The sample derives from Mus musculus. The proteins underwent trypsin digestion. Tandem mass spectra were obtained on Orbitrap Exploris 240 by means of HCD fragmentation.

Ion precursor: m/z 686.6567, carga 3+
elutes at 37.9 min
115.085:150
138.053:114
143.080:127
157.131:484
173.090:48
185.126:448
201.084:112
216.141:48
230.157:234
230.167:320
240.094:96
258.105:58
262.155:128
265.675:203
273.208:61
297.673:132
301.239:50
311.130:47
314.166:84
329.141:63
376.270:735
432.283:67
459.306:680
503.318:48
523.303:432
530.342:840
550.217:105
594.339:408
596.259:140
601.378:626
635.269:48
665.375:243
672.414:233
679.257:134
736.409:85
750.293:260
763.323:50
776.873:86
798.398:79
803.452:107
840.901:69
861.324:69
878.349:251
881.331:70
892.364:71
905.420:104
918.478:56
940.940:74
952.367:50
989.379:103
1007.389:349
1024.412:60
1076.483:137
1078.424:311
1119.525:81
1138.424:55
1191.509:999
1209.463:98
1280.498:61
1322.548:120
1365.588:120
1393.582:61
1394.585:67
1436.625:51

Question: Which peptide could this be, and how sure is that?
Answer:
1. LAEQAERYDDMAAAM[+15.9949]K[+229.1629] (99%)

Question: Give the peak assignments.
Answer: 1191.509 is b10+, 530.342 is y3-CH4SO+, 376.270 is y1+, 459.306 is y2-CH4SO+, 601.378 is y4-CH4SO+, 157.131 is a2+, 185.126 is b2+, 523.303 is y2+, 594.339 is y3+, 230.167 is whole tag, 665.375 is y4+, 230.157 is y2-CH4SO++, 672.414 is y5-CH4SO+, 265.675 is y3-CH4SO++, 596.259 is b10++, 1076.483 is b9+, 297.673 is y3++, 262.155 is y2++, 1365.588 is a12+, 1322.548 is b11+, 803.452 is y6-CH4SO+, 550.217 is internal RYDD, 736.409 is y5+, 314.166 is b3+, 798.398 is b7+, 1394.585 is b12+ iso1, 329.141 is internal AEQ, 1393.582 is b12+, 918.478 is y7-CH4SO+, 311.130 is internal AEQ-H2O